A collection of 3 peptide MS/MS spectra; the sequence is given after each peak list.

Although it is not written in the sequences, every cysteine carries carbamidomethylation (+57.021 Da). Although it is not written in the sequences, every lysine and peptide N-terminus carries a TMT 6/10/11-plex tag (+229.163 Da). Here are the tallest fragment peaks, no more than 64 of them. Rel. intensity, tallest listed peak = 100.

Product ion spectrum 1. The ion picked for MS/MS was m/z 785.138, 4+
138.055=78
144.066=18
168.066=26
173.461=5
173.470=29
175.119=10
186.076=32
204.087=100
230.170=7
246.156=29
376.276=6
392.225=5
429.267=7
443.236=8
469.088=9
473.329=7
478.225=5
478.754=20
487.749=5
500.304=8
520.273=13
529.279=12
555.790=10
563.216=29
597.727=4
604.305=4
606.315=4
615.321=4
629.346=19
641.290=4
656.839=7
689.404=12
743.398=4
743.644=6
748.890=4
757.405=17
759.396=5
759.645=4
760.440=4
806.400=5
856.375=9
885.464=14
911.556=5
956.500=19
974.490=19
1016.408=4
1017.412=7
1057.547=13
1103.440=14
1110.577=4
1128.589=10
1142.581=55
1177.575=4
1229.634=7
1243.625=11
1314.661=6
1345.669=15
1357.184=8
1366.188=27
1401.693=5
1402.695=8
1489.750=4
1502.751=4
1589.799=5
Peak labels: 175.119 y1; 246.156 y2; 604.305 y6; 806.400 y8; 974.490 y10; 487.749 y10 2+; 1142.581 y12; 1243.625 y13; 1314.661 y14; 1401.693 y15; 1502.751 y16; 429.267 b2; 500.304 b3; 629.346 b4; 757.405 b5; 885.464 b6; 956.500 b7; 1057.547 b8; 1128.589 b9; 1229.634 b10; 1589.799 b14; 1110.577 b9-H2O; 138.055 HexNAc fragment; 144.066 HexNAc fragment; 168.066 HexNAc-2H2O; 186.076 HexNAc-H2O; 204.087 HexNAc; 1366.188 Y0 2+; 230.170 cleaved tag; 1402.695 y15 isotope
Possible sequences:
#1 AQAEQQATATTSATPAPATTATADAR plus O-linked sugar of composition HexNAc2 (+406.159 Da), site not determined [0.90]

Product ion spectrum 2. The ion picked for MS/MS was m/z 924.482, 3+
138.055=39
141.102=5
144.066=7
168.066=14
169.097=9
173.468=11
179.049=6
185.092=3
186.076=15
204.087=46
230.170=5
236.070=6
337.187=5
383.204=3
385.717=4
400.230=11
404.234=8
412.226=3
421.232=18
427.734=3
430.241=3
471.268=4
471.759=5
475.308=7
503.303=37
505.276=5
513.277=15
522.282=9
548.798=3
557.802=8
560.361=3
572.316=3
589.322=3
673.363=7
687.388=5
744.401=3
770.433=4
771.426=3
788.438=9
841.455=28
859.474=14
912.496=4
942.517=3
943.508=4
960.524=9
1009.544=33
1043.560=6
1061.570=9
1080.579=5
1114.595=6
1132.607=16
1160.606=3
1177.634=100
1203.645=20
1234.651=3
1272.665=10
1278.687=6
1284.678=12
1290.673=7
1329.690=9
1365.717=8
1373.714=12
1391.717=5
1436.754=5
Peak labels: 400.230 y4; 471.268 y5; 572.316 y6; 673.363 y7; 337.187 y7 2+; 744.401 y8; 841.455 y9; 421.232 y9 2+; 912.496 y10; 1009.544 y11; 505.276 y11 2+; 1080.579 y12; 1177.634 y13; 589.322 y13 2+; 1278.687 y14; 1365.717 y15; 1436.754 y16; 404.234 b2; 503.303 b3; 687.388 b5; 788.438 b6; 859.474 b7; 960.524 b8; 1061.570 b9; 1132.607 b10; 1203.645 b11; 1290.673 b12; 1391.717 b13; 383.204 y4-NH3; 412.226 y9-H2O 2+; 1160.606 y13-NH3; 770.433 b6-H2O; 942.517 b8-H2O; 1043.560 b9-H2O; 1114.595 b10-H2O; 1272.665 b12-H2O; 1373.714 b13-H2O; 475.308 a3; 138.055 HexNAc fragment; 144.066 HexNAc fragment; 168.066 HexNAc-2H2O; 186.076 HexNAc-H2O; 204.087 HexNAc; 1284.678 Y0 2+; 141.102 int. PA-CO; 169.097 int. PA; 185.092 int. PS; 230.170 cleaved tag
Possible sequences:
#1 SSVPSTATTAASTPAPAPATTAPAGR + O-linked sugar of composition HexNAc1 (+203.079 Da) (site open) [0.90]

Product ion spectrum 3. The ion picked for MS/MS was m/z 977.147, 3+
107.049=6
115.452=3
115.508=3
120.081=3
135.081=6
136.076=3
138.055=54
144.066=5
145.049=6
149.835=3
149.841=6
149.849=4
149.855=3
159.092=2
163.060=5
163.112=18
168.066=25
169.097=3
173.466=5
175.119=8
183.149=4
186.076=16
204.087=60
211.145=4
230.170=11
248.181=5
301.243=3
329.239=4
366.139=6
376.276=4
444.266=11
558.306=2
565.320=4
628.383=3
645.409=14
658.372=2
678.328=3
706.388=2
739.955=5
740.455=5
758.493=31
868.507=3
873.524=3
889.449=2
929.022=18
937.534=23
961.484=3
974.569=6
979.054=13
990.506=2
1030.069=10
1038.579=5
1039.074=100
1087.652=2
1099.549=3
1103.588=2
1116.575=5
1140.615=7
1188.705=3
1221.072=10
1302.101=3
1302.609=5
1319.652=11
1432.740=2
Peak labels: 175.119 y1; 645.409 y5; 758.493 y6; 873.524 y7; 974.569 y8; 1087.652 y9; 1188.705 y10; 329.239 b1; 444.266 b2; 558.306 b3; 1116.575 b8; 628.383 y5-NH3; 1099.549 b8-NH3; 301.243 a1; 138.055 HexNAc fragment; 144.066 HexNAc fragment; 168.066 HexNAc-2H2O; 186.076 HexNAc-H2O; 204.087 HexNAc; 366.139 HexHexNAc; 937.534 Y0 2+; 1039.074 Y1 2+; 1140.615 Y2 2+; 183.149 int. IP-CO; 211.145 int. IP; 120.081 immonium F; 230.170 cleaved tag
Possible sequences:
#1 VDN[+1054.3700]QTLTDIPLFLR isolated at M+1 [0.90]
Source protein: Probable alpha/beta-glucosidase agdC (CTHT_0050770, G0SD45)
Location: 795-808
Stretches of unproven order: P10-L13

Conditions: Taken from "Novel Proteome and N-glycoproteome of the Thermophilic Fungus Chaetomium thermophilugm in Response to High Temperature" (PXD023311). The material is from Thermochaetoides thermophila. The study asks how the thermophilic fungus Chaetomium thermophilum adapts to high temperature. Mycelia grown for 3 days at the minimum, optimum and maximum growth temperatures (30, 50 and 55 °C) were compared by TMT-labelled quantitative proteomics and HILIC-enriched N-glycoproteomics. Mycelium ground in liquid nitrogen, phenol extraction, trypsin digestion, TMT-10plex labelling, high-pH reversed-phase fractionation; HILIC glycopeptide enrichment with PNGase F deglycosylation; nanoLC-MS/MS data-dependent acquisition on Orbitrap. Cleavage enzyme: trypsin. Fragmentation: HCD; instrument: Q Exactive Plus.